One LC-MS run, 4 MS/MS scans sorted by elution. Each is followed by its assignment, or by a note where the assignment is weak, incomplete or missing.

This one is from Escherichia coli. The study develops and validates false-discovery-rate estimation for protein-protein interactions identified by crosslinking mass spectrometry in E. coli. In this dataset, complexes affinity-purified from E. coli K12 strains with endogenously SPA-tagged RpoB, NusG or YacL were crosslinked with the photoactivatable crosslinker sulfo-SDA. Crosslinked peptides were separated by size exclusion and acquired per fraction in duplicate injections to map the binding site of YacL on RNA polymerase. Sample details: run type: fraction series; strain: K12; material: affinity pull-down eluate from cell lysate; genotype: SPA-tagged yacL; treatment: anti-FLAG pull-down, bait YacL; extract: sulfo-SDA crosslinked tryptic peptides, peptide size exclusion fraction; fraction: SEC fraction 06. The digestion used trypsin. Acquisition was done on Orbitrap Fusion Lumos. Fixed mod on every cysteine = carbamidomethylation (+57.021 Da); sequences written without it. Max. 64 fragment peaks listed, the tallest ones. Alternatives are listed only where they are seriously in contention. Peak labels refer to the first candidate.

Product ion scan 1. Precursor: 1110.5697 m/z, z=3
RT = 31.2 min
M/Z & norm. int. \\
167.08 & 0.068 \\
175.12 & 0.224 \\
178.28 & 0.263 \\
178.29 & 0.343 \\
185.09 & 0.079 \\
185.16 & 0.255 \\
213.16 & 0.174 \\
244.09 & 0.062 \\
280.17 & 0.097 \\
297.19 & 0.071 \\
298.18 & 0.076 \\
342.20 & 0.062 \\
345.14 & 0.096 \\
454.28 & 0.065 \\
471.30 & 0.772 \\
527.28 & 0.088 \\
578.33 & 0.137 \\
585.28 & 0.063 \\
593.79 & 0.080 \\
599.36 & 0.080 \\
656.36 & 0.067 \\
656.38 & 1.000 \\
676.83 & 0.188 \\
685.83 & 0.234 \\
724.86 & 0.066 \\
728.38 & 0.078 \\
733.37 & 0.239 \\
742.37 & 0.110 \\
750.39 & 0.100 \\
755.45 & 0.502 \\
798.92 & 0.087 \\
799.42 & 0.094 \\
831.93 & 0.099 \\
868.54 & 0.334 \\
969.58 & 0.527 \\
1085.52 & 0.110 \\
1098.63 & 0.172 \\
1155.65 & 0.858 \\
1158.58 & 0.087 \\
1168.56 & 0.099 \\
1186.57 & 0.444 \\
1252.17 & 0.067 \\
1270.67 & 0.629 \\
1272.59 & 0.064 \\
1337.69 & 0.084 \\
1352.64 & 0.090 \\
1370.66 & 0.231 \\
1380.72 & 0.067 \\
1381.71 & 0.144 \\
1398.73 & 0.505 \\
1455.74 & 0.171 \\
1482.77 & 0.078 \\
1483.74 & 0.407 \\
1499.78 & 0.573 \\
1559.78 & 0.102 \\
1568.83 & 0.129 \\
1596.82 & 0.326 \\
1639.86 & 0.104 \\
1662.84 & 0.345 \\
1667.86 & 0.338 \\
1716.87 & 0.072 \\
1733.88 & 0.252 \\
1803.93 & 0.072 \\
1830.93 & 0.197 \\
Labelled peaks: 175.12 (y1); 471.30 (y4); 599.36 (y5); 656.38 (y6); 755.45 (y7); 868.54 (y8); 969.58 (y9); 1098.63 (y10); 1155.65 (y11); 578.33 (y11++); 1270.67 (y12); 1398.73 (y13); 1499.78 (y14); 750.39 (y14++); 1662.84 (y15); 831.93 (y15++); 1733.88 (y16); 1337.69 (y25++); 213.16 (b2); 342.20 (b3); 527.28 (b5); 1085.52 (b10); 1186.57 (b11); 593.79 (b11++); 1370.66 (b13); 685.83 (b13++); 1483.74 (b14); 742.37 (b14++); 1596.82 (b15); 798.92 (b15++); 1667.86 (b16); 1830.93 (b17); 454.28 (y4-NH3); 1380.72 (y13-H2O); 1381.71 (y13-NH3); 1482.77 (y14-NH3); 1716.87 (y16-NH3); 1168.56 (b11-H2O); 1352.64 (b13-H2O); 676.83 (b13-H2O++); 733.37 (b14-H2O++); 185.16 (a2); 1158.58 (a11); 1455.74 (a14); 1568.83 (a15); 1639.86 (a16); 167.08 (int(PS-H2O)); 185.09 (int(PS)); 244.09 (int(EN)); 280.17 (int(PSI-H2O)); 297.19 (int(PAK)); 298.18 (int(PSI)); 345.14 (int(TQD)); 799.42 (b15++ isotope)
Potential peptides:
1. VLENAEGDRTTPSIIAYTQDGETLVGQPAKR: 99%

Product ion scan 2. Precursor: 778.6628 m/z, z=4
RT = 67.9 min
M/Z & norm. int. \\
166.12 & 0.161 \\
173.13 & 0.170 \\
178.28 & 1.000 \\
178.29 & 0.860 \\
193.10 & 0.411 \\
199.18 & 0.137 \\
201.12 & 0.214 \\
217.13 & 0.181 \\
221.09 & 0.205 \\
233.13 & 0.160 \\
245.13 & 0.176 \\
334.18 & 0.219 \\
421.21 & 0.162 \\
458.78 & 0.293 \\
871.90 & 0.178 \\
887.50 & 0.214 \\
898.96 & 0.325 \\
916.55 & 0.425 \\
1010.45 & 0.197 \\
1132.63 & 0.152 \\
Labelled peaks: 916.55 (y8); 458.78 (y8++); 1132.63 (y10); 221.09 (b2); 334.18 (b3); 421.21 (b4); 193.10 (a2)
Potential peptides:
1. GYLSPYFINKPETGAVELESPFILLADK: 60%

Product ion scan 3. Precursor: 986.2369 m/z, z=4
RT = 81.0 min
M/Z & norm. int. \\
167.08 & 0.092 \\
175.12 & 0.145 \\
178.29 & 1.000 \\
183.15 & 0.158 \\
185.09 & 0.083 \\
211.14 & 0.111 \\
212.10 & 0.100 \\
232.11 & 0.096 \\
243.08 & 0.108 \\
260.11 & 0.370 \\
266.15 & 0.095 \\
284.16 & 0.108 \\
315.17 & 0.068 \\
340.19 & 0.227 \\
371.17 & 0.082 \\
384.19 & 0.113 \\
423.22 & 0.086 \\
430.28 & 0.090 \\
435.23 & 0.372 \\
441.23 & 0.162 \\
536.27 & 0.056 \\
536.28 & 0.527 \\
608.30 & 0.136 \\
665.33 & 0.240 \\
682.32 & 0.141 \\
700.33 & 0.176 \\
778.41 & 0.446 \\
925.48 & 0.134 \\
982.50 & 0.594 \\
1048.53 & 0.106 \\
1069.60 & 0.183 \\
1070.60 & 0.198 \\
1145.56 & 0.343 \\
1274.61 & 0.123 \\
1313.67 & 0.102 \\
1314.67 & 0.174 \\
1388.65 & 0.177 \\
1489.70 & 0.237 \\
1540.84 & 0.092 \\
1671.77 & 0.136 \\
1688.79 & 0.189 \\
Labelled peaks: 175.12 (y1); 435.23 (y3); 536.28 (y4); 665.33 (y5); 778.41 (y6); 925.48 (y7); 982.50 (y8); 1145.56 (y9); 1274.61 (y10); 1388.65 (y11); 1489.70 (y12); 1688.79 (y14); 260.11 (b2); 700.33 (b6); 1671.77 (y14-NH3); 682.32 (b6-H2O); 232.11 (a2); 183.15 (int(PI-CO)); 211.14 (int(PI)); 212.10 (int(PN)); 315.17 (int(INS)); 340.19 (int(PIE)); 371.17 (int(CPI)); 441.23 (int(PIET)); 608.30 (int(PEGPNI))
Potential peptides:
1. VCPIETPEGPNIGLINSLSVYAQTNEYGFLETPYR: 90%

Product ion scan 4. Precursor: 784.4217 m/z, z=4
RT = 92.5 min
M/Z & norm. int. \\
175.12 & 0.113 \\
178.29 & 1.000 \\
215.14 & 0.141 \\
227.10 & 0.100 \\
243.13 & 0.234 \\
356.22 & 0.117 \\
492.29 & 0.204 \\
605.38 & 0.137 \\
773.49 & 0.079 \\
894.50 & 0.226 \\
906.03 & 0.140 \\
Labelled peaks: 175.12 (y1); 492.29 (y4); 605.38 (y5); 894.50 (y8); 243.13 (b2); 356.22 (b3); 215.14 (a2)
Potential peptides:
1. LELPSLQDFGALLEEQSKEISTTIAFVR: 60%